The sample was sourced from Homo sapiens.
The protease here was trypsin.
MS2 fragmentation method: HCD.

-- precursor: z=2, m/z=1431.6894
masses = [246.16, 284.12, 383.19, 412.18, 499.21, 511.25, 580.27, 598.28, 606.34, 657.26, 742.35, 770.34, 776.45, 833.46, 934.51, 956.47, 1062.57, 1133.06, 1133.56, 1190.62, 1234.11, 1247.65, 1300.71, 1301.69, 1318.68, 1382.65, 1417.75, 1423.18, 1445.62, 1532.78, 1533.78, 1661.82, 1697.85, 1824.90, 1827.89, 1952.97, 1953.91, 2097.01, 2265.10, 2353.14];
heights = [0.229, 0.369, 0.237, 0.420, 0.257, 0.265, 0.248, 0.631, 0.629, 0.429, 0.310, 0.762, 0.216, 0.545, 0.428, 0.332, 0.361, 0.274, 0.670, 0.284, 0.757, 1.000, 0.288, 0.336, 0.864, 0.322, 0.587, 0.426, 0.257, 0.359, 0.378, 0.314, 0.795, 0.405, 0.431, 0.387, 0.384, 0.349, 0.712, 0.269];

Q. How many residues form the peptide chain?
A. Peptide length = 30 residues.

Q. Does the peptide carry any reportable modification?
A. No, nothing to report.

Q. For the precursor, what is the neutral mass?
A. 2861.364 Da [(m/z − 1.00728) × 2].

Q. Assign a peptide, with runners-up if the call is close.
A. VPADQSPAGSGAYEDVAGGAQTGGLGFNLR
ID confidence: very strong

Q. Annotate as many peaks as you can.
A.
ion	m/z
y5	606.34
y7	776.45
y8	833.46
y9	934.51
y10	1062.57
y12	1190.62
y13	1247.65
y14	1318.68
y15	1417.75
y16	1532.78
y17	1661.82
y18	1824.90
y20	1952.97
y22	2097.01
y24	2265.10
y24^2	1133.06
b4	383.19
b5	511.25
b6	598.28
b15	1445.62
b6-H2O	580.27
prec-NH3^2	1423.18
int PAD	284.12
int PADQ	412.18
int PADQS	499.21
y24^2+i	1133.56
y16+i	1533.78

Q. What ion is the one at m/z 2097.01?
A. Ion y22 is the peak at m/z 2097.01: the last 22 residues (GSGAYEDVAGGAQTGGLGFNLR), charge 1+.

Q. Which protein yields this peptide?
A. Tyrosine-protein phosphatase non-receptor type 18 (PTPN18, Q99952), residues 414 to 443.